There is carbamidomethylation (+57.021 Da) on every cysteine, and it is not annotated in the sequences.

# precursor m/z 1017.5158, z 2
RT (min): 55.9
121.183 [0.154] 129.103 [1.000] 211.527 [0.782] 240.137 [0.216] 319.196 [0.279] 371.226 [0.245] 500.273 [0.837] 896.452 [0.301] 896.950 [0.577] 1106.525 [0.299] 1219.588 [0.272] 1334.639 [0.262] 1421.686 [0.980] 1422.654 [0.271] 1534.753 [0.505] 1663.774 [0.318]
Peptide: IEKELSDLEEESAELTAK (0.90)
PTMs: none
Molecular formula: C86H144N20O36
Monoisotopic mass: 2033.0052 Da
Error: +5.8 ppm
Matched intensity: 81%
Backbone bonds with an ion: 8 of 17
Labelled peaks:
121.183 [0.154][none] 129.103 [1.000][y1-H2O] 211.527 [0.782][none] 240.137 [0.216][none] 319.196 [0.279][y3] 371.226 [0.245][b3] 500.273 [0.837][b4] 896.452 [0.301][y16^2] 896.950 [0.577][y16^2 13C] 1106.525 [0.299][y10] 1219.588 [0.272][y11] 1334.639 [0.262][y12] 1421.686 [0.980][y13] 1422.654 [0.271][none] 1534.753 [0.505][y14] 1663.774 [0.318][y15]

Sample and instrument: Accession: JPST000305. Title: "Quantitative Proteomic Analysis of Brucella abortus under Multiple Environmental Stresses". The sample analysed here came from Brucella abortus. Recorded for this sample: strain: 104-M; material: cells. Digest: trypsin. Which instrument? Q Exactive.